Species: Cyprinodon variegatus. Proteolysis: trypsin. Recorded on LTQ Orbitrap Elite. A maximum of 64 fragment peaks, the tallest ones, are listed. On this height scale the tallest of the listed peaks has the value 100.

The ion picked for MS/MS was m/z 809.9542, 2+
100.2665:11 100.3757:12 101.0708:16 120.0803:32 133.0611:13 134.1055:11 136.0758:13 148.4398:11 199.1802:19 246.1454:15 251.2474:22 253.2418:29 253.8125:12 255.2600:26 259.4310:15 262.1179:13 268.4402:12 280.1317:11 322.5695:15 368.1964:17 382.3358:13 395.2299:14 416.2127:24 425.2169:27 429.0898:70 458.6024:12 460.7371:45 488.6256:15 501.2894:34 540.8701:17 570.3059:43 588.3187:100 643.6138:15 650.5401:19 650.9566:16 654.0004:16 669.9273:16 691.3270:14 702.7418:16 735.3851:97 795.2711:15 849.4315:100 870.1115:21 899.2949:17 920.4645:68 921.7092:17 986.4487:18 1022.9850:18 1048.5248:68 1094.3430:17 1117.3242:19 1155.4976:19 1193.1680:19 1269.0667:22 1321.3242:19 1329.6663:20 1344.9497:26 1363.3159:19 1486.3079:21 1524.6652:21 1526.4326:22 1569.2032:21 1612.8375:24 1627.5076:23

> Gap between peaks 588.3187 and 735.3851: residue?
Measured gap 147.0664 versus residue mass 147.0684: a match to phenylalanine (F).

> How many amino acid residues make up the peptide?
Its length is 13 residues.

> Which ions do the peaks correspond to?
101.0708	immonium Q
120.0803	immonium F
133.0611	y(1)
246.1454	y(2)
501.2894	b(3)
570.3059	b(4)-18
588.3187	b(4)
735.3851	b(5)
849.4315	b(6)
920.4645	b(7)
1048.5248	b(8)

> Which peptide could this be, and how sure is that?
#1 (tmt)-AAESFNAQVIILN, probability 0.99

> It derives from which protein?
Elongation factor 1-alpha (A0A3Q2DBM8), residues 336 to 348; it is shared, with other genes numbering 1.

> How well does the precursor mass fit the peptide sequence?
The calculated m/z comes out at 809.9537, for an error of +0.6 ppm.

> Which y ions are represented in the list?
y1 and y2.